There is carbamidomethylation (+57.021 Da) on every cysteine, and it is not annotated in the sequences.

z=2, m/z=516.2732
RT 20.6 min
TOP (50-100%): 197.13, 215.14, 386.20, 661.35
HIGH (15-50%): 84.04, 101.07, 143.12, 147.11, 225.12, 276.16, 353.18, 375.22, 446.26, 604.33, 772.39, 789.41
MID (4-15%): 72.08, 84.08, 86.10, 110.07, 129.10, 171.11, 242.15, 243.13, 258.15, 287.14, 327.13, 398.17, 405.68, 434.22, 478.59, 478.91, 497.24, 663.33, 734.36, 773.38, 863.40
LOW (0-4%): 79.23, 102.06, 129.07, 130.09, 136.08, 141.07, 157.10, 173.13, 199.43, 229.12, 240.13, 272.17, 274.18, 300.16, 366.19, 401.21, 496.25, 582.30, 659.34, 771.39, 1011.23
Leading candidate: ELQGSAAVEK
Posterior probability: 0.99
Formula: C43H74N12O17
Theoretical neutral mass: 1030.5295 Da
Explained intensity: 77%
Bond coverage: 7 of 9
From protein: Monoacylglycerol lipase ABHD6 (ABHD6, Q9BV23)
Position in protein: 190-199
Order taken from the database: E1-L2, S5-A6
Peak labels:
147.11	y1
276.16	y2
375.22	y3
446.26	y4
604.33	y6
661.35	y7
789.41	y8
243.13	b2
129.10	y1-H2O
130.09	y1-NH3
258.15	y2-H2O
772.39	y8-NH3
386.20	y8-H2O 2+
225.12	b2-H2O
353.18	b3-H2O
497.24	b5-H2O
102.06	a1
215.14	a2
143.12	int. AV-CO
171.11	int. AV
229.12	int. VE
242.15	int. LQ
287.14	int. GSAA
300.16	int. AVE
72.08	V immonium
84.04	E-H2O immonium
84.08	K-NH3 immonium
86.10	L/I immonium
101.07	Q immonium

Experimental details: Sample organism: Homo sapiens. Sample conditions: strain: U2OS; extract: His10-SUMO-2 conjugate purification (denaturing). Protein digestion was performed with trypsin. Fragmentation used: HCD.